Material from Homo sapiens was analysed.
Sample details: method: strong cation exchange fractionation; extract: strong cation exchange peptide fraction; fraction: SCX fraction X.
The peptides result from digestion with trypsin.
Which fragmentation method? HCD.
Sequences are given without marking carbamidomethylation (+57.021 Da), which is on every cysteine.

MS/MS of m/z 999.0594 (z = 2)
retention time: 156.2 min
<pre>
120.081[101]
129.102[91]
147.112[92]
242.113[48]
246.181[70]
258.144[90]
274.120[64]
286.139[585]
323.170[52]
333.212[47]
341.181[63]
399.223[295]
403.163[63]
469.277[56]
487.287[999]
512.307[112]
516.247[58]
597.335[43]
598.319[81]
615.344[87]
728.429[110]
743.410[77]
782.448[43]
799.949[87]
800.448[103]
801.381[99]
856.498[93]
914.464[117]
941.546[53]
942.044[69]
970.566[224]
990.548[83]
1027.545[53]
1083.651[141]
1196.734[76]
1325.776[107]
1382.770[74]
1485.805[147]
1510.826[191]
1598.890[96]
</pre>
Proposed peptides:
1) DGIILCELINKLQPGSVK, 0.99
Modifications: only the fixed ones; Chemical formula: C88H153N23O27S; Monoisotopic mass: 1996.1027 Da; Share of listed intensity explained: 96%; Bond coverage: 14 of 17; Protein match: Calponin-3 (CNN3, Q15417); Taxon: Homo sapiens; Order not fixed by the main ion series: G2-I3, N10-K11, P14-G15
Annotated peaks: y1 at 147.112 | y2 at 246.181 | y3 at 333.212 | y5 at 487.287 | y6 at 615.344 | y7 at 728.429 | y9 at 970.566 | y10 at 1083.651 | y11 at 1196.734 | y12 at 1325.776 | y13 at 1485.805 | y13 2+ at 743.410 | y14 at 1598.890 | y14 2+ at 799.949 | y15 2+ at 856.498 | y17 2+ at 941.546 | b3 at 286.139 | b4 at 399.223 | b5 at 512.307 | b7 at 801.381 | b8 at 914.464 | b9 at 1027.545 | b12 at 1382.770 | b13 at 1510.826 | y1-H2O at 129.102 | y5-H2O at 469.277 | y6-H2O at 597.335 | y6-NH3 at 598.319 | a3 at 258.144 | p-NH3 2+ at 990.548 | int(PGS) at 242.113 | int(LC) at 274.120 | int(PGSV) at 341.181 | int(LCE) at 403.163 | int(ILCE) at 516.247 | y14 2+ M+1 at 800.448 | y17 2+ M+1 at 942.044